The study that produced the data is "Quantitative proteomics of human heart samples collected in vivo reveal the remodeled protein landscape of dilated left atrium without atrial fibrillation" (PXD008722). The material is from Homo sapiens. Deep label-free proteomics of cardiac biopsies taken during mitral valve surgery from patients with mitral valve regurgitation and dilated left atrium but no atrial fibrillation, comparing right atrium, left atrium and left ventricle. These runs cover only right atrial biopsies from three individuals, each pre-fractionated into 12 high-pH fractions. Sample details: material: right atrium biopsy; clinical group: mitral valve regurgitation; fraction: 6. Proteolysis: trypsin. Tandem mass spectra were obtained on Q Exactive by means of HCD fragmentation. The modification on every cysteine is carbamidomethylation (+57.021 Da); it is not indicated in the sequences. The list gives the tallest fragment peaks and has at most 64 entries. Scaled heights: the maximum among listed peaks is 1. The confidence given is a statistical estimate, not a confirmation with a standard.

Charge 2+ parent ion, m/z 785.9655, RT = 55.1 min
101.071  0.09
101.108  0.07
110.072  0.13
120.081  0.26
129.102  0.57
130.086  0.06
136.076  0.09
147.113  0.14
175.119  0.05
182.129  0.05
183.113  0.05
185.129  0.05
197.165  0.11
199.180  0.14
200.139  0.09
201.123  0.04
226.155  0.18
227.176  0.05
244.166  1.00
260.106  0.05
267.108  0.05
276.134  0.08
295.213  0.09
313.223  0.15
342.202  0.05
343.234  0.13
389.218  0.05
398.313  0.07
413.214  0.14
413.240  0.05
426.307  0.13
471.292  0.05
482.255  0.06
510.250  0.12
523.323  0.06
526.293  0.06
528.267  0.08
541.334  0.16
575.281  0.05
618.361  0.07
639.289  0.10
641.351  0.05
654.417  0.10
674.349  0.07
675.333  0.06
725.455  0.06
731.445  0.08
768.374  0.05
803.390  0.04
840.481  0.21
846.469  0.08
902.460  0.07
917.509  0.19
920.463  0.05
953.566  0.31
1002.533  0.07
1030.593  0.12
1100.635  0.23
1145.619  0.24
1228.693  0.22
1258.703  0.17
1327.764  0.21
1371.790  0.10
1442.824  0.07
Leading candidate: KALLDIADLFQVPK
Est. probability: 99%
Modified residues: none | Calculated mass: 1569.9130 Da | Precursor mass error: +2.2 ppm | Matched intensity: 80% | Neutral mass: 1569.916 Da
Labelled peaks:
101.071 → Q immonium
101.108 → a_1
120.081 → F immonium
129.102 → y_1-H2O
130.086 → y_1-NH3
147.113 → y_1
182.129 → b_2-H2O
183.113 → b_2-NH3
185.129 → internal-AL
199.180 → internal-LL-CO
200.139 → b_2
226.155 → y_2-H2O
227.176 → internal-LL
244.166 → y_2
276.134 → internal-FQ
295.213 → b_3-H2O
313.223 → b_3
342.202 → internal-LLD
343.234 → y_3
389.218 → internal-LFQ
398.313 → a_4
413.240 → internal-ALLD
426.307 → b_4
471.292 → y_4
523.323 → b_5-H2O
541.334 → b_5
618.361 → y_5
654.417 → b_6
725.455 → b_7
731.445 → y_6
840.481 → b_8
846.469 → y_7
917.509 → y_8
953.566 → b_9
1030.593 → y_9
1100.635 → b_10
1145.619 → y_10
1228.693 → b_11
1258.703 → y_11
1327.764 → b_12
1371.790 → y_12
1442.824 → y_13